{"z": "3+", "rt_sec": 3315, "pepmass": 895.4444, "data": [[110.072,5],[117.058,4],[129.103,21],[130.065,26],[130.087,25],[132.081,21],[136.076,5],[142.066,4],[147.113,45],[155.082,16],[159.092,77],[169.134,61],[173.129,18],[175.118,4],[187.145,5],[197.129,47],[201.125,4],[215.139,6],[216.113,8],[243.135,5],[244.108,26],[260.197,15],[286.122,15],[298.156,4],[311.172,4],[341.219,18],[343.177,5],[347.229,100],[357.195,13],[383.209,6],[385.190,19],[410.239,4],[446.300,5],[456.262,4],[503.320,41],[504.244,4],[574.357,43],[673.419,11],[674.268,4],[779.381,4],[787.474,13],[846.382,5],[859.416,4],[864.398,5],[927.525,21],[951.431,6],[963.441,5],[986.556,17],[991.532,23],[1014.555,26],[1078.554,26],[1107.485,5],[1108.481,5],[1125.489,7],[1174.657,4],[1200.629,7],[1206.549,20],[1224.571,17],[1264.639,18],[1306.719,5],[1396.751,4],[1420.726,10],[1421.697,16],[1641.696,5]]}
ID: GWVLGEHGDSSVPVWSGM(ox)NVAGVSLK - 0.99
Modifications: oxidation on M18
Elemental formula: C119H182N32O37S
Calculated mass: 2683.3064 Da
Intensity explained: 74%
Cleavages seen: 18 of 25
Stretches of unproven order: G1-W2, G5-H7, G8-D9, P13-V14, G17-M18
What each peak is: y1 = 147.11, y2 = 260.20, y3 = 347.23, y4 = 446.30, y5 = 503.32, y6 = 574.36, y7 = 673.42, y8 = 787.47, y10 = 991.53, y11 = 1078.55, y12 = 1264.64, b2 = 244.11, b3 = 343.18, b4 = 456.26, b7 = 779.38, b9 = 951.43, b11 = 1125.49, b12 = 1224.57, y1-H2O = 129.10, y1-NH3 = 130.09, y4-NH3++ = 215.14, y10-CH4SO = 927.53, y11-CH4SO = 1014.56, b11-H2O = 1107.49, b12-H2O = 1206.55, a2 = 216.11, int. VP-CO = 169.13, int. SL-CO = 173.13, int. VP = 197.13, int. SL = 201.13, int. PVW = 383.21, H immonium = 110.07, W immonium = 159.09, b11-H2O isotope = 1108.48

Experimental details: The biological source of the sample is Homo sapiens. Fragmentation method: HCD.